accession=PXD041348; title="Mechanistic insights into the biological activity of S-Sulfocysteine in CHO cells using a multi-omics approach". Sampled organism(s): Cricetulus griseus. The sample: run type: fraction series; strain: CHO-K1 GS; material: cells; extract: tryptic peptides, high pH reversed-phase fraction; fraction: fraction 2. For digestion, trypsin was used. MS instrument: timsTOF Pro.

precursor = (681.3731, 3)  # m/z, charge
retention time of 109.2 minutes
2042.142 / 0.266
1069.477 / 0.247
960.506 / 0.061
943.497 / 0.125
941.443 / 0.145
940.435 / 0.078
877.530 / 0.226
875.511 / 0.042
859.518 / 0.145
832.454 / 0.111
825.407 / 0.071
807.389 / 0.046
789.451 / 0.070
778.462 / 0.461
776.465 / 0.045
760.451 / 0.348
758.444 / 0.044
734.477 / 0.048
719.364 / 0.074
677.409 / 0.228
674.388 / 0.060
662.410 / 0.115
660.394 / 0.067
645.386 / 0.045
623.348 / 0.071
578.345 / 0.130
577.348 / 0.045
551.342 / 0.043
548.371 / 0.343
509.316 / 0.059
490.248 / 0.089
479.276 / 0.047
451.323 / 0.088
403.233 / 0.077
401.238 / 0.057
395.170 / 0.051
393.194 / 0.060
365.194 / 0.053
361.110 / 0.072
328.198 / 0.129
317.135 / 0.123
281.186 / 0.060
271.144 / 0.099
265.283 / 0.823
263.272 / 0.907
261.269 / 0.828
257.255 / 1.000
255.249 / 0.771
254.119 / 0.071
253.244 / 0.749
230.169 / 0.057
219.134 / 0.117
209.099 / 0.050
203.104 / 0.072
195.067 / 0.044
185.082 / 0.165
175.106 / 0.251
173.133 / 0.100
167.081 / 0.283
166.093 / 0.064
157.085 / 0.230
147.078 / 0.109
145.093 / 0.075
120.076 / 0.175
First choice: (tmtpro)-GFGGSDDELVVNPK(tmtpro), good, 90%
Formula: C78[13C]14H146N18[15N]4O29 | Calculated mass: 2041.0977 Da | Mass error: -0.1 ppm | Explained intensity: 9% | Neutral mass: 2041.097 Da | Order not shown by the fragments: G1-G4, S5-D6, L9-V11
Interpreted peaks: 451.323 is y1, 548.371 is y2, 623.348 is b4, 645.386 is y3-NH3, 662.410 is y3, 807.389 is b6-H2O, 825.407 is b6, 940.435 is b7, 1069.477 is b8